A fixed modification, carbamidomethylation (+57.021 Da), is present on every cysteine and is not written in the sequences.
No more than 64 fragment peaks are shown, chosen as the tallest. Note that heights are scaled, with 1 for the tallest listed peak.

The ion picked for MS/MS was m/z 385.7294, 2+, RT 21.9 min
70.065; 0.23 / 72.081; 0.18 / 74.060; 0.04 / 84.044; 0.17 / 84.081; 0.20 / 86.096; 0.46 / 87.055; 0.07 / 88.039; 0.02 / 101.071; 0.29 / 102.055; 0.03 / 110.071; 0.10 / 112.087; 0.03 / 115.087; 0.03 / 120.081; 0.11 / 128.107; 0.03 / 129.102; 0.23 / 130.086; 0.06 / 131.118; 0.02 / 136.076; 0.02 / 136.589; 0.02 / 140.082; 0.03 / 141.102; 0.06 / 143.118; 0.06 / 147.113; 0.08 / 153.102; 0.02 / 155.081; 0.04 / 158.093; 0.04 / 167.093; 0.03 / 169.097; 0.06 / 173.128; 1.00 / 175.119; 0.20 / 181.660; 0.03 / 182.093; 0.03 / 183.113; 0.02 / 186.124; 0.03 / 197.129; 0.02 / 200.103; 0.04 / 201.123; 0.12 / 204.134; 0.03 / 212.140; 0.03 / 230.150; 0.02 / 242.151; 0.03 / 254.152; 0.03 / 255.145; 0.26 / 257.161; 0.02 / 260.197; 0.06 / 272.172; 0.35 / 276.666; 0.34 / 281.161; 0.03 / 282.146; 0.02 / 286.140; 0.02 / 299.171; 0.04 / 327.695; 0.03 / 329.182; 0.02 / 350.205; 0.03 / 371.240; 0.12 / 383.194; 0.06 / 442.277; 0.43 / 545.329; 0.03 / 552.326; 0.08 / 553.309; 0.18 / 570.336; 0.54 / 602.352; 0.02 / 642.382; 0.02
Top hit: SLQAVPR
Confidence: 99%
Runners-up: -
Modifications: none
Elemental formula: C33H59N11O10
Error: -0.5 ppm
Bonds covered: 5 of 6
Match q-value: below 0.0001
Protein's organism: Mus musculus
Stretches of unproven order: S1-L2
Fragment annotation: 70.065 (immonium P); 72.081 (immonium V); 84.044 (immonium Q-NH3); 86.096 (immonium L/I); 101.071 (immonium Q); 112.087 (immonium R-NH3); 158.093 (y1-NH3); 173.128 (a2); 175.119 (y1); 183.113 (b2-H2O); 197.129 (int VP); 200.103 (int QA); 201.123 (b2); 242.151 (int LQ); 255.145 (y2-NH3); 272.172 (y2); 299.171 (int QAV); 329.182 (b3); 371.240 (y3); 383.194 (b4-NH3); 442.277 (y4); 553.309 (y5-NH3); 570.336 (y5)

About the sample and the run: The sample was taken from Mus musculus. Digestion of the proteins employed trypsin. Note that the data were acquired on Orbitrap Eclipse with HCD fragmentation.